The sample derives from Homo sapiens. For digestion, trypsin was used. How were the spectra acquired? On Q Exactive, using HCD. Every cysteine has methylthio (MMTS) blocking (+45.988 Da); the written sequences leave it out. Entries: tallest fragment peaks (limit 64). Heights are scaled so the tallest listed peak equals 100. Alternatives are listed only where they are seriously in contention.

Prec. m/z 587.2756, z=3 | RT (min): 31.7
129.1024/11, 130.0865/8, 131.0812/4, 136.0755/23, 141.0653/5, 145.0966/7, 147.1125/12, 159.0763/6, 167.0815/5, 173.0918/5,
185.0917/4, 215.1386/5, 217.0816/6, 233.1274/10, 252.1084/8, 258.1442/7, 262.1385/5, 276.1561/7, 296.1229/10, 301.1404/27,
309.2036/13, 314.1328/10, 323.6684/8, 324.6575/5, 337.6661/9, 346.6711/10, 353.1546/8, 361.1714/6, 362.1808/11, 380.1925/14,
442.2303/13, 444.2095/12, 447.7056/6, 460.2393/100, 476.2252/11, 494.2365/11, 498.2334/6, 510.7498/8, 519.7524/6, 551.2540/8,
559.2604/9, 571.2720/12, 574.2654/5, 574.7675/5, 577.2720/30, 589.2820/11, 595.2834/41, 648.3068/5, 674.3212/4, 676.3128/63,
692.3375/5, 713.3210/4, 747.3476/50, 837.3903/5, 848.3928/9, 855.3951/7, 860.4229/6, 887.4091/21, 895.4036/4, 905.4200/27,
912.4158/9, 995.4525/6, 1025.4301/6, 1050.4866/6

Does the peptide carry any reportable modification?
No, none.

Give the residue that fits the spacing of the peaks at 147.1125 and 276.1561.
Between the peaks lies a gap of 129.0436, matching glutamate (E), for which the residue mass is 129.0426.

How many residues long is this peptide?
16 residues in total.

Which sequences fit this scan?
ELHNTPYGTASEPSEK
Assignment confidence: 99%
Other contenders: none

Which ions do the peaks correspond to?
y4 = 460.2393, y6 = 676.3128, y7 = 747.3476, b5 = 595.2834, b5-H2O = 577.2720, y9 = 905.4200, immonium Y = 136.0755, y9-H2O = 887.4091, b3 = 380.1925, y4-H2O = 442.2303, y1 = 147.1125, y9-H2O²⁺ = 444.2095, y5-H2O = 571.2720, b4 = 494.2365, y1-H2O = 129.1024, b4-H2O = 476.2252, b3-H2O = 362.1808, y5 = 589.2820, b6²⁺ = 346.6711, internal SEP = 314.1328, internal SEP-H2O = 296.1229, y8 = 848.3928, b8 = 912.4158, b6-H2O²⁺ = 337.6661, y1-NH3 = 130.0865, internal HN = 252.1084, internal HNT = 353.1546, y2 = 276.1561, y2-H2O = 258.1442, b7 = 855.3951, b9-H2O²⁺ = 498.2334, b8-H2O²⁺ = 447.7056, internal SE = 217.0816, b9-H2O = 995.4525, internal GT = 159.0763, y11-H2O²⁺ isotope = 574.7675, b6 = 692.3375, a2 = 215.1386, b7-H2O = 837.3903, internal GT-H2O = 141.0653, internal PS-H2O = 167.0815, y3-H2O²⁺ = 173.0918, y11-H2O²⁺ = 574.2654, b8-NH3 = 895.4036, internal PS = 185.0917, b6-H2O = 674.3212, internal GT-CO = 131.0812

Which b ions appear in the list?
b3, b4, b5, b6, b7 and b8.